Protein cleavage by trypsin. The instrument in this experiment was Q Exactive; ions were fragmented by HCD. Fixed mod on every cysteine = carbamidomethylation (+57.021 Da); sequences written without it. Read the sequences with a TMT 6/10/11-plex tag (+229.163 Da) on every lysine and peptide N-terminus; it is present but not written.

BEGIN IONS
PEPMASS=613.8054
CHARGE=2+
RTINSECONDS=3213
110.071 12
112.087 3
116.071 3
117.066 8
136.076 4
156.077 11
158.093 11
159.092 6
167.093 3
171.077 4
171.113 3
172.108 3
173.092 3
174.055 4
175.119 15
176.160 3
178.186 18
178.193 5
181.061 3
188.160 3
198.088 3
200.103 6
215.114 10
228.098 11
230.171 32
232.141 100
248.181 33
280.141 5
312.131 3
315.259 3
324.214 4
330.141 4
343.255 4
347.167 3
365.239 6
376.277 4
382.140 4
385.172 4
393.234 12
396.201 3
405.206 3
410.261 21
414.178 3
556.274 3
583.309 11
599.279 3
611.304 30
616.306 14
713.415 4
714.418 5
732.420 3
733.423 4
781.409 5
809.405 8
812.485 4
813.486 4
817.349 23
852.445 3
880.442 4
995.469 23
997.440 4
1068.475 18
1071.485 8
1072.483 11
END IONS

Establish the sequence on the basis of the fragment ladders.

Precursor m/z = 613.8054, charge = 2+, neutral mass = 1225.596 Da.

y series, reading in from the C-terminus, initial value water plus a proton (19.018):
y1 175.119: +156.101 = R
y2 232.141: +57.022 = G
y3 347.167: +115.026 = D
y 616.306: +269.139 = unidentified residues
How far from the last y ion to MH+? 610.30 = unidentified residues

Start at 1.007 (a proton) and follow the b series from the N-terminus:
b1 393.234: +392.227 = Y with the terminal +229.16
b 611.304: +218.070 = a gap that could be A + M(+15.99), or M + S
b 809.405: +198.101 = a gap that could be P + T
b 880.442: +71.037 = A
b 995.469: +115.027 = D
The last b ion falls 213.12 short of MH+ minus water, which corresponds to a gap that could be G + R, or N + V

What the steps support is Y{218.070}{198.101}ADGR; they leave the rest open.

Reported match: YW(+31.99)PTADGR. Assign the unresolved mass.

218.070 = W(+31.99) (calculated 218.069)
198.101 = PT (calculated 198.100)
Calculated mass 1225.593 Da; observed 1225.596 Da.

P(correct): 90%
Annotation: 112.087 -> imm. R-NH3, 136.076 -> imm. Y, 158.093 -> y_1-NH3, 159.092 -> imm. W, 173.092 -> int. TA, 175.119 -> y_1, 215.114 -> y_2-NH3, 230.171 -> tag ion, 232.141 -> y_2, 330.141 -> y_3-NH3, 347.167 -> y_3, 365.239 -> a_1, 385.172 -> int. PTAD, 393.234 -> b_1, 583.309 -> a_2, 599.279 -> y_6-NH3, 611.304 -> b_2, 616.306 -> y_6, 781.409 -> a_4, 809.405 -> b_4, 817.349 -> y_7-NH3, 852.445 -> a_5, 880.442 -> b_5, 995.469 -> b_6